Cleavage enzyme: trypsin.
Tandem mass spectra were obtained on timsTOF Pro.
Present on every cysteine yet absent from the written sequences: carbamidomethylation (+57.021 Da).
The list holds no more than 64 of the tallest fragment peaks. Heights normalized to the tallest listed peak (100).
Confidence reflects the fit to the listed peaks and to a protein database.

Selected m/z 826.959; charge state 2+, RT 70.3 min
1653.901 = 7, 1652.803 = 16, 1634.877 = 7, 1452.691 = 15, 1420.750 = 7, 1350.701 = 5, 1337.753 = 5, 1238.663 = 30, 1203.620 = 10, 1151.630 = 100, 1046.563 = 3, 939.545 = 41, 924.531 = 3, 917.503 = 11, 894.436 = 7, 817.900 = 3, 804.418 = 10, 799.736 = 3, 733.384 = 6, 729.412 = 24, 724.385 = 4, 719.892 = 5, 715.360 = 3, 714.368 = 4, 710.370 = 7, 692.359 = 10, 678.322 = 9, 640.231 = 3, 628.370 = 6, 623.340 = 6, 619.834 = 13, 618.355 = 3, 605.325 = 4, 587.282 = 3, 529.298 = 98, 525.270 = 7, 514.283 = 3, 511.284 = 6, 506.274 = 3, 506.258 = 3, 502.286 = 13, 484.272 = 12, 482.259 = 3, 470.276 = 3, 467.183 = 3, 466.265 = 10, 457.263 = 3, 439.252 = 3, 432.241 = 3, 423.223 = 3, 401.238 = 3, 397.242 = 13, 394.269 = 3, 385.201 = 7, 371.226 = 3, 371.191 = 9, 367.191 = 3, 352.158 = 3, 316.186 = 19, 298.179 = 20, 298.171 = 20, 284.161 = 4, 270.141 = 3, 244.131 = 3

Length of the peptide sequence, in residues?
16 amino acid residues.

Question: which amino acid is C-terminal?
K = lysine.

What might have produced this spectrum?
{"TLTVSPDPITVPGDLK": "99%"}

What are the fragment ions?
{"284.161": "internal VSP", "298.179": "b3-H2O", "316.186": "b3", "397.242": "b4-H2O", "401.238": "internal LTVS", "423.223": "internal PDPI", "432.241": "y4", "470.276": "y9 2+", "484.272": "b5-H2O", "502.286": "b5", "511.284": "y5-H2O", "529.298": "y5", "619.834": "y12 2+", "623.340": "internal PDPITV", "628.370": "y6", "714.368": "b7", "719.892": "y14 2+", "729.412": "y7", "939.545": "y9", "1151.630": "y11", "1238.663": "y12"}

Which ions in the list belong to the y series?
y4, y5, y6, y7, y9, y11, y12 and y14.